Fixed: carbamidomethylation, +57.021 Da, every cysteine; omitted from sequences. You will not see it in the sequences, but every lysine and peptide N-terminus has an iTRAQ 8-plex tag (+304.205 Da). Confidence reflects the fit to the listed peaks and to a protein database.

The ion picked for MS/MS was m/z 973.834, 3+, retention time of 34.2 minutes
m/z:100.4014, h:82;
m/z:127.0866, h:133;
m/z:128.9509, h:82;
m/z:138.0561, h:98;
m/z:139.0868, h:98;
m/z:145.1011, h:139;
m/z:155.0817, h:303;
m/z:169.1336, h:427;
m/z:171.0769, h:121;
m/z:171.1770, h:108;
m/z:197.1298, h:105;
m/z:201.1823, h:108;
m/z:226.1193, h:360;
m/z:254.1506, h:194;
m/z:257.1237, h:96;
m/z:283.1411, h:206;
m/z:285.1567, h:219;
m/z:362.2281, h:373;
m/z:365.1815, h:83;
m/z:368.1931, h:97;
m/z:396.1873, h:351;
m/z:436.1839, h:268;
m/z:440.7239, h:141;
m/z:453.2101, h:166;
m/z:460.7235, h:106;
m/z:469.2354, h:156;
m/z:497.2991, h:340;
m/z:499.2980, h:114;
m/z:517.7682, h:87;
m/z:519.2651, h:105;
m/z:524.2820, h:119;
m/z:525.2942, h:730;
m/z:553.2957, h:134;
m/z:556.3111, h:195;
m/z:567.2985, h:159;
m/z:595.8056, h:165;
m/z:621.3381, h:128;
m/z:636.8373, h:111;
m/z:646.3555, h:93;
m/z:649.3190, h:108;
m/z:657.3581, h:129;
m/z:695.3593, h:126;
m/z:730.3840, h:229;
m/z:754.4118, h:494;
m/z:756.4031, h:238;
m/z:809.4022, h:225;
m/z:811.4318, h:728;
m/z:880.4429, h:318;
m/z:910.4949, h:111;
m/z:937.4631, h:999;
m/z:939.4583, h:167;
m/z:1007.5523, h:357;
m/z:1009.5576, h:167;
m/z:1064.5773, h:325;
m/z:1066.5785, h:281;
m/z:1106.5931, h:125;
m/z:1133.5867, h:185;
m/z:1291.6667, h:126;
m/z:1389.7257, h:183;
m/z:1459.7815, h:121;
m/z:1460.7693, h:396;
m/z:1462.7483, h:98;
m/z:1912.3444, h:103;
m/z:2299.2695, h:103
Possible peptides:
1) GYP[Oxidation]GNAGPVGAAGAP[Oxidation]GP[Oxidation]QGP[Oxidation]VGP[Oxidation]TGK | uncertain, 40%
Precursor neutral mass: 2918.480 Da
Interpreted peaks:
- AGP internal, 226.1193
- GPV internal, 254.1506
- GAAG internal, 257.1237
- b(1), 362.2281
- a(2), 497.2991
- b(2), 525.2942
- y(10)-NH3++, 636.8373
- b(4), 695.3593
- y(12)++, 730.3840
- b(5), 809.4022
- b(6), 880.4429
- b(7), 937.4631
- b(9), 1133.5867
- b(13), 1389.7257
- y(12), 1459.7815
- b(14), 1460.7693

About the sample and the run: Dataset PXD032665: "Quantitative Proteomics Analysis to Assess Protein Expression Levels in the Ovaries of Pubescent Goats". The sample originates from Capra hircus. Sample conditions: strain: Anhui white goat; material: ovary; itraq mix: prepubertal and pubertal ovaries. The proteins had been digested by trypsin. Analysis was carried out on Q Exactive HF.